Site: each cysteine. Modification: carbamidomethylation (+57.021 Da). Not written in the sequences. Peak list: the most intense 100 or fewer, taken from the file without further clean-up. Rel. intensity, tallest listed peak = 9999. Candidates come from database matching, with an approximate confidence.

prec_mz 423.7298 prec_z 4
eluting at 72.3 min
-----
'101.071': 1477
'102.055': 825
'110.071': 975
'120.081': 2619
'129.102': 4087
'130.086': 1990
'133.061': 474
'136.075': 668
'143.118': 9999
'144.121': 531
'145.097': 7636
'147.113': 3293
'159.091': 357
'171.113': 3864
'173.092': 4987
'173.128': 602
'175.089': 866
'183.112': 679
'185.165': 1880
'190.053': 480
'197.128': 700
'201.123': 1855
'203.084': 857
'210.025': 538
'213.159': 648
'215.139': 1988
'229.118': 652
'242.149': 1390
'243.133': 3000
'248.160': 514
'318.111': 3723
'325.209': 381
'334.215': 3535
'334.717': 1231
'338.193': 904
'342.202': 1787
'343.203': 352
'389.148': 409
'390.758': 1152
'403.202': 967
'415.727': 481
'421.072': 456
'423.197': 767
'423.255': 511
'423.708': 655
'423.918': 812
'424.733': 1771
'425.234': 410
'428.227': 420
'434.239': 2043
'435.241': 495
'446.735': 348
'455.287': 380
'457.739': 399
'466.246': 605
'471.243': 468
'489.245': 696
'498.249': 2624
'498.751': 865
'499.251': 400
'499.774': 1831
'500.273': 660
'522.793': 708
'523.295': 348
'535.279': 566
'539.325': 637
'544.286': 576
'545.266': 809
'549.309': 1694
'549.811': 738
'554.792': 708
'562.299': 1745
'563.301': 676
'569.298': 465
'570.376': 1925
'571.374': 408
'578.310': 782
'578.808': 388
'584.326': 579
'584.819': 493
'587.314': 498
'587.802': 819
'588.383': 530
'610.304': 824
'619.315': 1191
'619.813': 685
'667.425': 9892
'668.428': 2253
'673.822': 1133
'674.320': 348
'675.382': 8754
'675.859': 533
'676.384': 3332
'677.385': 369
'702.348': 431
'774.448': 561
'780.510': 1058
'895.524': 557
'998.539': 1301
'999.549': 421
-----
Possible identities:
1. IEVIEIM[Oxidation]TDRGSGKK, probability 99%
Monoisotopic mass: 1690.8924 Da
Explained intensity: 20%
Backbone bonds with an ion: 6 of 14
Residues the ladder does not order: I1-E2, M7-K14
Peak labels:
* 102.055 = imm E
* 129.102 = y1-H2O
* 130.086 = y1-NH3
* 147.113 = y1
* 215.139 = a2
* 243.133 = b2
* 342.202 = b3
* 343.203 = b3 isotope
* 415.727 = y8-H2O++
* 455.287 = b4
* 489.245 = y9-H2O++
* 498.249 = y9++
* 498.751 = y9++ isotope
* 499.251 = y9++ 2nd isotope
* 522.793 = y10-CH4SO++
* 523.295 = y10-CH4SO++ isotope
* 554.792 = y10++
* 584.326 = b5
* 587.314 = y11-CH4SO++
* 610.304 = y11-H2O++
* 619.315 = y11++
* 619.813 = y11++ isotope
* 675.859 = y12++

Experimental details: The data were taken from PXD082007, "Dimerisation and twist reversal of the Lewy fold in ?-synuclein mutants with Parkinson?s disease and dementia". The analysed material came from Homo sapiens. Conditions of this sample: material: brain; extract: sarkosyl-insoluble fraction; clinical group: Parkinson's disease; method: label-free LC-MS/MS, Q Exactive Plus. Cleavage enzyme: trypsin. The fragments were produced by HCD.